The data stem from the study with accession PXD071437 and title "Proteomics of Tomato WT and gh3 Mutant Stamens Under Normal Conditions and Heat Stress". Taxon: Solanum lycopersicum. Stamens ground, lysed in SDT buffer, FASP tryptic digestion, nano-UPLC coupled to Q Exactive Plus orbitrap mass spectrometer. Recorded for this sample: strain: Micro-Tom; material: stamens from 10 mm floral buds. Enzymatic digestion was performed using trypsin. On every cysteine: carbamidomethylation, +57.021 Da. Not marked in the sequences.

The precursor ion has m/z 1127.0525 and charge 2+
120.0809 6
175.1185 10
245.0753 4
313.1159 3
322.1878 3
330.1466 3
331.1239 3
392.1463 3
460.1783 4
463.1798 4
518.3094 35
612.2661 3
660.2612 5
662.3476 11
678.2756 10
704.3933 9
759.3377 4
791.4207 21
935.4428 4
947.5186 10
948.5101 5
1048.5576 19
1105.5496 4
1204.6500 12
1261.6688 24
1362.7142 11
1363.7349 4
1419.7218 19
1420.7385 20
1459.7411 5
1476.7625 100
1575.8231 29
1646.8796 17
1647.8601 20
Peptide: GSADEFAVGGTGGVTGVSWPVFR - confident
Monoisotopic mass: 2252.0862 Da; Mass error: +1.9 ppm; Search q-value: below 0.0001; Protein: Eukaryotic translation initiation factor 3 subunit B (LOC101267059, A0A3Q7EK17); Protein positions: 303-325; Observed mass: 2252.090 Da; Residues the ladder does not order: G1-D4, E5-F6, G13-V14, G16-V17, P20-V21
Peak labels:
Imm-F: 120.0809
y1: 175.1185
internal DE: 245.0753
b4-H2O: 313.1159
y2: 322.1878
b4: 331.1239
internal DEF: 392.1463
internal ADEF: 463.1798
y4: 518.3094
b7-H2O: 660.2612
b7: 678.2756
y5: 704.3933
b8-H2O: 759.3377
y6: 791.4207
y8: 947.5186
y9: 1048.5576
y11: 1204.6500
y12: 1261.6688
y13: 1362.7142
y14: 1419.7218
y15-NH3: 1459.7411
y15: 1476.7625
y16: 1575.8231
y17: 1646.8796